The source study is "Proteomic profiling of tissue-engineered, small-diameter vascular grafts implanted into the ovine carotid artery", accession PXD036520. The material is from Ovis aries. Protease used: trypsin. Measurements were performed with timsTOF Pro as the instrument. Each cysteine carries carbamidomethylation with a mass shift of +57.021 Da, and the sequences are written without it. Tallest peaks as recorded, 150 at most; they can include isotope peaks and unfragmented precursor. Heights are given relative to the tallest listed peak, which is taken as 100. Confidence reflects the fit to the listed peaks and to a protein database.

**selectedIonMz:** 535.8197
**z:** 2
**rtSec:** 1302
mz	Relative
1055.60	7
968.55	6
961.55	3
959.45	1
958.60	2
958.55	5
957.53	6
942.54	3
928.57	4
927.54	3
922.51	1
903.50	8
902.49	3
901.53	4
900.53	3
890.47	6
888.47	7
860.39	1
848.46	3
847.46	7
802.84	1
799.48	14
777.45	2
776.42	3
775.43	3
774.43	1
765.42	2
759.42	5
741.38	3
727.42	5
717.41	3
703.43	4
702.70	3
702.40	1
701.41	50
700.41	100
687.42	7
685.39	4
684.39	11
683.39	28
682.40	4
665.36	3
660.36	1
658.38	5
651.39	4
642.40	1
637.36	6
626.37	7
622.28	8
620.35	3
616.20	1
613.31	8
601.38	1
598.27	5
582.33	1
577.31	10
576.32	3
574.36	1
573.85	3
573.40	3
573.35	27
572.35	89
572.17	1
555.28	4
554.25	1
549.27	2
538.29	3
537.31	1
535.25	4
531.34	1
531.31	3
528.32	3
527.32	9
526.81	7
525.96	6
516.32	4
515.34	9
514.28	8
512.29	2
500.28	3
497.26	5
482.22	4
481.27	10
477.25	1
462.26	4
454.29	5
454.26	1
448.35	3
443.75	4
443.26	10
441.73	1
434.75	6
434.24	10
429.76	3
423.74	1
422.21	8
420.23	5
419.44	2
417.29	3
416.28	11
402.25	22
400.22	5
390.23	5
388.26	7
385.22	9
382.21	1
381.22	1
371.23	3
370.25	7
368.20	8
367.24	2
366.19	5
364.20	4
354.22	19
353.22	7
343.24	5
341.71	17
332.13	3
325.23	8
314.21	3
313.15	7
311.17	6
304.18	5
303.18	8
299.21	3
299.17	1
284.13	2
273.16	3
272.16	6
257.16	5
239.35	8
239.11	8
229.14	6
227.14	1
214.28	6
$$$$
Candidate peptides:
- LGTVQGIVGAR - confident
Molecular formula: C46H83N15O14 | Theoretical neutral mass: 1069.6244 Da | Mass error: +0.4 ppm | Share of listed intensity explained: 45% | Measured neutral mass: 1069.625 Da | Order not fixed by the main ion series: G6-I7, G9-R11
Peak assignments:
  272.16 b3
  273.16 b3 isotope
  299.17 internal QGI
  303.18 y3
  353.22 b4-18
  371.23 b4
  385.22 y4-17
  402.25 y4
  481.27 b5-18
  526.81 parent-18^2+
  538.29 b6-18
  572.35 y6
  573.35 y6 isotope
  651.39 b7-18
  683.39 y7-17
  684.39 y7-17 isotope
  685.39 y7-17 2nd isotope
  700.41 y7
  701.41 y7 isotope
  799.48 y8
  900.53 y9
  957.53 y10